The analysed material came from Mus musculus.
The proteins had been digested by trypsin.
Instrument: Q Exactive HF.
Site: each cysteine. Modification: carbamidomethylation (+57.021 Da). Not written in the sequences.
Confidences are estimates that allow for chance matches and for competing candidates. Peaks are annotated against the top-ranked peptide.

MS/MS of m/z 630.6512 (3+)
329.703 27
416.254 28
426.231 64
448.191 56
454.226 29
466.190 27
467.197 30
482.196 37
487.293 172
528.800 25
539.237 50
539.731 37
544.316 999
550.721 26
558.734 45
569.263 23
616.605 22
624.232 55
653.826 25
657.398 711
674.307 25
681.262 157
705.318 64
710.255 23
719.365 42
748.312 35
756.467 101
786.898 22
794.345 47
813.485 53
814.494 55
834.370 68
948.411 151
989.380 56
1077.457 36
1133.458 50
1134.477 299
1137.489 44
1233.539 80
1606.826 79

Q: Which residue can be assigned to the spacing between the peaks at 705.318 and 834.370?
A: The step is 129.052; glutamate (E) has residue mass 129.043 and matches it.

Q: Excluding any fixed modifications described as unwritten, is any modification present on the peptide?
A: Yes, record cyclisation to pyroglutamate on the N-terminus.

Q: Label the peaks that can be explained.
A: y5 = 544.316, y6 = 657.398, b11 = 1134.477, y4 = 487.293, b9 = 948.411, y7 = 756.467, b12 = 1233.539, y15 = 1606.826, b8 = 834.370, a5 = 426.231, b7 = 705.318, y8 M+1 = 814.494, y8 = 813.485, b10^2 = 539.237, b11-18^2 = 558.734, b10 = 1077.457, b5 = 454.226, y3 = 416.254, b9-17^2 = 466.190, y10^2 = 528.800

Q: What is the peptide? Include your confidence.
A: [-17.0265]-QATGINHENEGVLGAIQR [0.99]

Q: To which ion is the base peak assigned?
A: For m/z 544.316, the assignment is y5: the last 5 residues (GAIQR), charge 1+.